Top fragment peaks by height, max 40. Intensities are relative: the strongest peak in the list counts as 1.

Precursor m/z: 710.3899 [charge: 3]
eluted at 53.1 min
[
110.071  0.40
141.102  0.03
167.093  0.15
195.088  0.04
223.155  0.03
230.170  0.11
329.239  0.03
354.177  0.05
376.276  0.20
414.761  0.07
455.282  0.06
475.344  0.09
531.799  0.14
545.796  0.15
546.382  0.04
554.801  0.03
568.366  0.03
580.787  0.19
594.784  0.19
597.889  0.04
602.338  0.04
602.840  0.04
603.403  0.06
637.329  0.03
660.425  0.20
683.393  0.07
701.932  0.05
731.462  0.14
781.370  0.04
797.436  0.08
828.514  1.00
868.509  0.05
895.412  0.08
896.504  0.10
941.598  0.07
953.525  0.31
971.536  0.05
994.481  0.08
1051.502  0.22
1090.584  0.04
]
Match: (+229.16)-VGS(+79.97)LDNVGHLPAGGAVK(+229.16), probability 0.99
PTMs: a TMT 6/10/11-plex tag on the N-terminus, phosphorylation on S3 and a TMT 6/10/11-plex tag on K17 | Calculated mass: 2128.1447 Da | Protein's organism: Mus musculus | Order not shown by the fragments: G2-D5
Explained peaks:
m/z 376.276: y1
m/z 475.344: y2
m/z 546.382: y3
m/z 603.403: y4
m/z 660.425: y5
m/z 731.462: y6
m/z 828.514: y7
m/z 414.761: y7²⁺
m/z 941.598: y8
m/z 329.239: b1
m/z 781.370: b5
m/z 895.412: b6
m/z 994.481: b7
m/z 1051.502: b8
m/z 594.784: b9²⁺
m/z 455.282: b3-H3PO4
m/z 568.366: b4-H3PO4
m/z 683.393: b5-H3PO4
m/z 797.436: b6-H3PO4
m/z 896.504: b7-H3PO4
m/z 953.525: b8-H3PO4
m/z 1090.584: b9-H3PO4
m/z 545.796: b9-H3PO4²⁺
m/z 602.338: b10-H3PO4²⁺
m/z 167.093: internal-GH-CO
m/z 195.088: internal-GH
m/z 354.177: internal-PAGGA
m/z 110.071: immonium H
m/z 230.170: cleaved tag
m/z 602.840: b10-H3PO4²⁺ isotope

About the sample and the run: This sample is of Mus musculus origin. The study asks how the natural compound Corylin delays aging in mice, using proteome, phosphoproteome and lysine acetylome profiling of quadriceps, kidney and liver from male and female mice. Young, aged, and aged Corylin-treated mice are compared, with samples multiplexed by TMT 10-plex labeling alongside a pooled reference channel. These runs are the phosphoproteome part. Digestion: trypsin. The instrument was Orbitrap Fusion Lumos.